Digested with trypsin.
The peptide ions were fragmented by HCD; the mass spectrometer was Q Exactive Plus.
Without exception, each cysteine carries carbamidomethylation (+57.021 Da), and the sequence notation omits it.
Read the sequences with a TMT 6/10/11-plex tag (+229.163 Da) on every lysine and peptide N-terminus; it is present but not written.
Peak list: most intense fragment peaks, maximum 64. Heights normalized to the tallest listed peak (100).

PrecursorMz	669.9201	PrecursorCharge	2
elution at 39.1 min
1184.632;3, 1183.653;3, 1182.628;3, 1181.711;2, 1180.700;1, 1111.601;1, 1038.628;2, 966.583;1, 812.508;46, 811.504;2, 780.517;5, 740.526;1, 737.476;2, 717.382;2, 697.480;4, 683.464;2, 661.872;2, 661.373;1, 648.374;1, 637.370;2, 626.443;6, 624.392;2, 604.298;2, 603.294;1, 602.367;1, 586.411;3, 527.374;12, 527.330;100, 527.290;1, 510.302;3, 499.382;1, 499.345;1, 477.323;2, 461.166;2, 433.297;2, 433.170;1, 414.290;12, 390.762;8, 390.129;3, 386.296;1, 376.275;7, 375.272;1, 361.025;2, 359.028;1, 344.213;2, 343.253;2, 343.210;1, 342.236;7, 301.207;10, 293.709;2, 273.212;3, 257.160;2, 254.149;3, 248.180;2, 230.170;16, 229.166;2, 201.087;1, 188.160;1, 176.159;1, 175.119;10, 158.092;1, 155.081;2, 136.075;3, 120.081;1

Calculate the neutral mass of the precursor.
(m/z − 1.00728) × 2 = 1337.826 Da.

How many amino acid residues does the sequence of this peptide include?
Length: 11 residues.

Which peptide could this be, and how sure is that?
ALIVADPGVVR
Probability: 99%

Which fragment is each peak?
175.119 (y1), 527.330 (y5), 1038.628 (y10), 301.207 (b1), 414.290 (b2), 527.374 (b3), 626.443 (b4), 697.480 (b5), 812.508 (b6), 966.583 (b8), 158.092 (y1-NH3), 257.160 (y2-NH3), 510.302 (y5-NH3), 273.212 (a1), 386.296 (a2), 499.382 (a3), 155.081 (int(PG)), 254.149 (int(PGV)), 230.170 (whole tag)

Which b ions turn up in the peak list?
b1, b2, b3, b4, b5, b6 and b8.